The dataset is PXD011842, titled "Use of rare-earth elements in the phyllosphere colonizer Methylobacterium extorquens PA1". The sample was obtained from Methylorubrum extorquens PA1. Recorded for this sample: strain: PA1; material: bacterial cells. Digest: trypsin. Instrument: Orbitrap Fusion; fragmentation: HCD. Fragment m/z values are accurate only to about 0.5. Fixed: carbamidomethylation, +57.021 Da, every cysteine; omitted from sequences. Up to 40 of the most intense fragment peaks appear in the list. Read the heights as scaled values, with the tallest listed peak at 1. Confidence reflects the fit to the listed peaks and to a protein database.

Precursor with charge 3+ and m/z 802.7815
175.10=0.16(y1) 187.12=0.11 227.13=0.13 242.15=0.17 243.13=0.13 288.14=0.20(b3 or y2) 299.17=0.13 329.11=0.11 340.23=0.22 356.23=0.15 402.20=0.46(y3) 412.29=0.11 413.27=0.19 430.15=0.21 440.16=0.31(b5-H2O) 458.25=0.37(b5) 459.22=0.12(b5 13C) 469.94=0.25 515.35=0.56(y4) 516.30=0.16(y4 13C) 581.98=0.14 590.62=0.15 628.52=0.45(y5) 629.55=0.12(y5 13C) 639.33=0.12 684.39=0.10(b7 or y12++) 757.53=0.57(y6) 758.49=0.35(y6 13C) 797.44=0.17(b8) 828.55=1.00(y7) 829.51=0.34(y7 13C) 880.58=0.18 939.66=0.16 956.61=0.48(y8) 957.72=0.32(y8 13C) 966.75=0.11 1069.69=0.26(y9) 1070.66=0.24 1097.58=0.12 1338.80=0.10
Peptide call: TGEGLPELLEGLQLQAEILNLR
ID confidence: 0.99
Could also be: none
Chemical formula: C106H180N28O35; Precursor error: +2.5 ppm; Matched intensity: 67%; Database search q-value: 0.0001; Precursor neutral mass: 2405.323 Da